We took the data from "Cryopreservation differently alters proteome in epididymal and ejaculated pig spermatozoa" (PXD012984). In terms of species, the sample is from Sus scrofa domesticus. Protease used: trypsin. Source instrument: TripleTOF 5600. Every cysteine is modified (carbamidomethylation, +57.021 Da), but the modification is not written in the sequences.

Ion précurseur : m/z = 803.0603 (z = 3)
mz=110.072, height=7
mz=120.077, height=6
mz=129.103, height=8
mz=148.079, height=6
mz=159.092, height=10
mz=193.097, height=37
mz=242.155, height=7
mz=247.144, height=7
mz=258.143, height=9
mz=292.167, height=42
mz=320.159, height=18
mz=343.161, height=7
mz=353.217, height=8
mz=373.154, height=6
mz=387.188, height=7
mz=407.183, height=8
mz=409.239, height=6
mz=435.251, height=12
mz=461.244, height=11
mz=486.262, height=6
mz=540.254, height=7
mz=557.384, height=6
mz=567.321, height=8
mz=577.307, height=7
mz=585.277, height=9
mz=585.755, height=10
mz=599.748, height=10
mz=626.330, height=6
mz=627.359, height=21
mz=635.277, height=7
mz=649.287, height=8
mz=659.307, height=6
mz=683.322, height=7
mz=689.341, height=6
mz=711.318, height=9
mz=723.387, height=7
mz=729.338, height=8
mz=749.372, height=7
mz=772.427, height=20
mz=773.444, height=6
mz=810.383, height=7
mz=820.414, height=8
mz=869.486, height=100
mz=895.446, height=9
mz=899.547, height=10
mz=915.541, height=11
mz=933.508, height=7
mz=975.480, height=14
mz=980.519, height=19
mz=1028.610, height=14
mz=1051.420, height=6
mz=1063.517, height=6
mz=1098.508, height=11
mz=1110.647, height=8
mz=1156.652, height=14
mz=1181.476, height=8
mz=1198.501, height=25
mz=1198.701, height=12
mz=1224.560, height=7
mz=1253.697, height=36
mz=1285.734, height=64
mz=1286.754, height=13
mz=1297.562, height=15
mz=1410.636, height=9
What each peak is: [(461.244, "y3"), (772.427, "y6"), (869.486, "y7"), (435.251, "y7²⁺"), (1110.647, "y9"), (373.154, "b3"), (1051.420, "b10"), (1198.501, "b11"), (599.748, "b11²⁺"), (1297.562, "b12"), (649.287, "b12²⁺"), (1410.636, "b13"), (129.103, "y1-H2O"), (258.143, "y2-NH3"), (980.519, "y8-NH3"), (1181.476, "b11-NH3"), (626.330, "int(PTLWQ)"), (723.387, "int(PPTLWQ)"), (110.072, "imm(H)"), (159.092, "imm(W)")]
Sequence: WGEDPHSQGGFVLQPPTLWQK (fairly confident)
Modified residues: none; Molecular formula: C112H159N29O31; Theoretical neutral mass: 2406.1757 Da; Error: -6.9 ppm; Intensity explained: 36%; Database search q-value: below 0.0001; Protein's organism: Sus scrofa; Neutral mass: 2406.159 Da